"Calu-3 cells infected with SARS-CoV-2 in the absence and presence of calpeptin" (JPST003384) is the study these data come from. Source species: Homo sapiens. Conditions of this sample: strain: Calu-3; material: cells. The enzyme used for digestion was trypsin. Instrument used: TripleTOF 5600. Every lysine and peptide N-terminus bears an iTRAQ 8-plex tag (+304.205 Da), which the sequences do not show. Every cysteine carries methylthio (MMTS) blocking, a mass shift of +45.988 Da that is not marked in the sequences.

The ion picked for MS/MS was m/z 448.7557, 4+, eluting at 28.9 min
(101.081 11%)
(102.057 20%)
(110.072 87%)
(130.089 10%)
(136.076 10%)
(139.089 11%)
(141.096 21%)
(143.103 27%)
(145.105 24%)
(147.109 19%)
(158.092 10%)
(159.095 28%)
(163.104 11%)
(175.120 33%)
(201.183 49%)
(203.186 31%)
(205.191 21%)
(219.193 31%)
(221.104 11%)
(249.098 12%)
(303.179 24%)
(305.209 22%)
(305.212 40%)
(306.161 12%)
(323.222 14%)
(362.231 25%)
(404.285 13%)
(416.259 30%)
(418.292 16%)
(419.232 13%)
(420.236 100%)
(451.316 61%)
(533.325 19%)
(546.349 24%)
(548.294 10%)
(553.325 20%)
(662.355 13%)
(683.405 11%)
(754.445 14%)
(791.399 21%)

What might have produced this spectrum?
LQHAAQMEQK (99%)

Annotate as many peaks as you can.
110.072 imm(H); 305.209 tag ion; 418.292 b_1; 420.236 y_4^2; 451.316 y_1; 546.349 b_2; 683.405 b_3; 754.445 b_4

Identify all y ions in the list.
y1 and y4.